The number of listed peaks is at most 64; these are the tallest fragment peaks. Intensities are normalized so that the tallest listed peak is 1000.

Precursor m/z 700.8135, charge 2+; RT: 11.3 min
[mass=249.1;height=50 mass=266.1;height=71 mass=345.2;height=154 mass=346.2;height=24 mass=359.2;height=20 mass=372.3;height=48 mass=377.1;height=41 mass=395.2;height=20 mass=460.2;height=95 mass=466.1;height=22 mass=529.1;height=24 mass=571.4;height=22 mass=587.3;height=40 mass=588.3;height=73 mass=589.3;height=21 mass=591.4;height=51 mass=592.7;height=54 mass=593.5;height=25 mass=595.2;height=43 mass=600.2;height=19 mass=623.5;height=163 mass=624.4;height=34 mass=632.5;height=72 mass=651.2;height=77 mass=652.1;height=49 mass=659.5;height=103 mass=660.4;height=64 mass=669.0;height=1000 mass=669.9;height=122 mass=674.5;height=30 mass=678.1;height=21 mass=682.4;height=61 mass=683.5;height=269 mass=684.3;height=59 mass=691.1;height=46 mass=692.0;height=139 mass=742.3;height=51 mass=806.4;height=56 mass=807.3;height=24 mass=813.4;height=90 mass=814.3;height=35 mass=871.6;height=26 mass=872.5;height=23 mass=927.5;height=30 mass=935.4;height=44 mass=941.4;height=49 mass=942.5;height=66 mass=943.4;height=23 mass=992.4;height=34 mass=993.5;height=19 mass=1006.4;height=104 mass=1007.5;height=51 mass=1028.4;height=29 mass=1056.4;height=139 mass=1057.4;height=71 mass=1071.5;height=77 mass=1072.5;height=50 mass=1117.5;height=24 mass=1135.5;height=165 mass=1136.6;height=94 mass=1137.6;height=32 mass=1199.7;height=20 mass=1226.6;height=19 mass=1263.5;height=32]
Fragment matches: 345.2 = y(3) +AVR | 460.2 = y(4) +N(+0.98) | 588.3 = y(5) +Q | 659.5 = y(6) +A | 806.4 = y(7) +M(+15.99) | 935.4 = y(8) +E | 1006.4 = y(9) +A | 1135.5 = y(10) +E | 1263.5 = y(11) +Q | 266.1 = b(2) +HQ | 395.2 = b(3) +E | 466.1 = b(4) +A | 595.2 = b(5) +E | 742.3 = b(6) +M(+15.99) | 813.4 = b(7) +A | 941.4 = b(8) +Q | 1056.4 = b(9) +N(+0.98) | 1226.6 = b(11) +AV | 1117.5 = y(10)-H2O | 623.5 = y(11)-H2O^2 | 249.1 = b(2)-NH3 | 377.1 = b(3)-H2O | 1028.4 = a(9) | 692.0 = parent-H2O^2 | 589.3 = y(5) isotope | 807.3 = y(7) isotope | 814.3 = b(7) isotope | 1007.5 = y(9) isotope | 1057.4 = b(9) isotope | 1136.6 = y(10) isotope
Plausible peptides: {"HQEAEM(+15.99)AQN(+0.98)AVR": 0.98}
Modifications: oxidation on M6 and deamidation on N9; Chemical formula: C55H89N19O22S; Calculated monoisotopic mass: 1399.6150 Da; Share of listed intensity explained: 44%; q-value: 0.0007; Protein's organism: Homo sapiens; Order taken from the database: A10-V11

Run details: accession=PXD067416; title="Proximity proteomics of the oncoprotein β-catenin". Source species: Homo sapiens. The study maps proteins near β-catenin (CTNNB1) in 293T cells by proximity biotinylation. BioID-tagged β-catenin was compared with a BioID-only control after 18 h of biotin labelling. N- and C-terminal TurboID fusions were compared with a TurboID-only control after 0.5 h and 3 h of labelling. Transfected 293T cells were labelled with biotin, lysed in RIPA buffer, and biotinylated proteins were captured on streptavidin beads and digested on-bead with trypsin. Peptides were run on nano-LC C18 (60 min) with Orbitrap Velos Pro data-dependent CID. Recorded for this sample: strain: HEK293T; material: cells, streptavidin pull-down of biotinylated proteins; genotype: BioID-CTNNB1 fusion, transient; treatment: biotin; dose: 50 µM biotin; time: 18 h biotin labelling; medium: DMEM with 10% fetal bovine serum. Proteins were proteolysed with trypsin. How were the spectra acquired? On LTQ Orbitrap Velos, using CID. MS2 resolution: low (0.5 m/z tolerance).